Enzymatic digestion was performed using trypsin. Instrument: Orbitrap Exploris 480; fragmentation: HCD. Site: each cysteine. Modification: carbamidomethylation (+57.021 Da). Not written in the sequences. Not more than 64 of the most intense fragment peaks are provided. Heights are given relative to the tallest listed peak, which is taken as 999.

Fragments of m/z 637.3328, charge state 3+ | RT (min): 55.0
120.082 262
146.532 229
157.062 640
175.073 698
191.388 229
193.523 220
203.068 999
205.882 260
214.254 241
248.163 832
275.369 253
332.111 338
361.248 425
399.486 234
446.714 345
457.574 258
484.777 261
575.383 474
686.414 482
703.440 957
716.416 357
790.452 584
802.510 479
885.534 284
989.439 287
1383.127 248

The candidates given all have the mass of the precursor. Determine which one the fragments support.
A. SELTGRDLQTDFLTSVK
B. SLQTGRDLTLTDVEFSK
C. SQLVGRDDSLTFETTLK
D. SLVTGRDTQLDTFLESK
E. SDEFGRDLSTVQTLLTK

Choice E (SDEFGRDLSTVQTLLTK).

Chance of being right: 0.99
Fragment matches:
* 203.068 = b2
* 703.440 = y6
* 248.163 = y2
* 175.073 = a2
* 686.414 = y6-NH3
* 802.510 = y7
* 575.383 = y5
* 361.248 = y3
* 716.416 = y13++
* 332.111 = b3
* 989.439 = b9-H2O
* 120.082 = imm F